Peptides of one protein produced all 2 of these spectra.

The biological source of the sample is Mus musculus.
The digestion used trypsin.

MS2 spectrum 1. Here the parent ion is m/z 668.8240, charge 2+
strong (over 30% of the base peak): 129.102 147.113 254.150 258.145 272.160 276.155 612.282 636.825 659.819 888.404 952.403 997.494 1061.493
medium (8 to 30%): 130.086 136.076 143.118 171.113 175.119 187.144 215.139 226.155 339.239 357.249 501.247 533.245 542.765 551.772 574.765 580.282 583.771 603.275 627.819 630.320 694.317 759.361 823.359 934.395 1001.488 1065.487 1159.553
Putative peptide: LGTLEEM(+15.99)RDEK [near certain, 99%]
What each peak is: y1 = 147.11, y2 = 276.16, y5 = 694.32, y6 = 823.36, y7 = 952.40, y8 = 1065.49, y8^2 = 533.25, y9^2 = 583.77, y10^2 = 612.28, b2 = 171.11, b3 = 272.16, b9 = 1061.49, y1-H2O = 129.10, y1-NH3 = 130.09, y2-H2O = 258.15, y5-CH4SO = 630.32, y6-CH4SO = 759.36, y7-CH4SO = 888.40, y7-H2O = 934.40, y8-CH4SO = 1001.49, y8-CH4SO^2 = 501.25, y9-CH4SO^2 = 551.77, y9-H2O^2 = 574.77, y10-CH4SO = 1159.55, y10-CH4SO^2 = 580.28, y10-H2O^2 = 603.28, b3-H2O = 254.15, b9-CH4SO = 997.49, a2 = 143.12, precursor-CH4SO^2 = 636.83, precursor-H2O^2 = 659.82, int(TL-CO) = 187.14, int(TL) = 215.14

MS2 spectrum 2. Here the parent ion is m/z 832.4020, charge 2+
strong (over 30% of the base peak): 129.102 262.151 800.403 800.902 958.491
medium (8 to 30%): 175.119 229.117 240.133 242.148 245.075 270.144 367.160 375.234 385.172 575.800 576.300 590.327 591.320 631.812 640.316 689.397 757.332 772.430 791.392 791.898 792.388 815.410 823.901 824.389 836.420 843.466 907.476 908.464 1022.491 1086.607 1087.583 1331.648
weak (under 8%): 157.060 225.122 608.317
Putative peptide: (+27.99)-QLDEKDAM(+15.99)VSQLSR [very likely, 90%]
What each peak is: y1 = 175.12, y2 = 262.15, y3 = 375.23, y5 = 590.33, y6 = 689.40, y7 = 836.42, y8 = 907.48, y9 = 1022.49, y10^2 = 575.80, y11^2 = 640.32, b1 = 157.06, b2 = 270.14, b3 = 385.17, b6 = 757.33, y7-CH4SO = 772.43, y8-CH4SO = 843.47, y9-CH4SO = 958.49, y11-CH4SO^2 = 608.32, y11-NH3^2 = 631.81, b3-H2O = 367.16, a2 = 242.15, precursor-CH4SO^2 = 800.40, precursor-NH3^2 = 823.90, y10^2 13C = 576.30

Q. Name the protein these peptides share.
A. Myosin-4 (Myh4, Q5SX39).